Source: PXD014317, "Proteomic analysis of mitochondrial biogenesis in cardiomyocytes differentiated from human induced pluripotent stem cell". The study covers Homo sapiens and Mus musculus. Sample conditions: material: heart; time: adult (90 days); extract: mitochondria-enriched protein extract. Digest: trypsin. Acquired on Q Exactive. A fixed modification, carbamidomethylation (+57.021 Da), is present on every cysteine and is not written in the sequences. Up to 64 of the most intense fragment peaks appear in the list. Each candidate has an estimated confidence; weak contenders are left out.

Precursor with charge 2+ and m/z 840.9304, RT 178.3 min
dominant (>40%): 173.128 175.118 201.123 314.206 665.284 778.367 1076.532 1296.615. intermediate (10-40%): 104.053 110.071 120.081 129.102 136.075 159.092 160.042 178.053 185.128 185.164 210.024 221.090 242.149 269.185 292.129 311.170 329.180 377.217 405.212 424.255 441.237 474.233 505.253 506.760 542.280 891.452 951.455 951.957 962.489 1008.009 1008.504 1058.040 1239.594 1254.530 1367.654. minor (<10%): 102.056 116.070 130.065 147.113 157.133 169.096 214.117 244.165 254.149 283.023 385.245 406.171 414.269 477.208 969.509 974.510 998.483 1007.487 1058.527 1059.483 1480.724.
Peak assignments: {"201.123": "b2", "778.367": "y6", "173.128": "a2", "1296.615": "y11", "1076.532": "y9", "175.118": "y1", "314.206": "b3", "665.284": "y5", "891.452": "y7", "136.075": "immonium Y", "1367.654": "y12", "962.489": "y8", "292.129": "AGY internal", "1239.594": "y10", "185.128": "IA internal", "221.090": "GY internal", "242.149": "IAG internal", "405.212": "IAGY internal", "424.255": "b5-H2O", "505.253": "y4", "385.245": "b4", "157.133": "IA-CO internal", "406.171": "AGYN internal", "1480.724": "y13"}
Peptide candidates: {"SIIAGYNAILCCAVR": 0.99}
Calculated monoisotopic mass: 1679.8487 Da
Cleavages seen: 11 of 14
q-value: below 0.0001
From protein: Myosin-binding protein C, cardiac-type (Mybpc3, O70468)
Position in protein: 1187-1201
Taxon: Mus musculus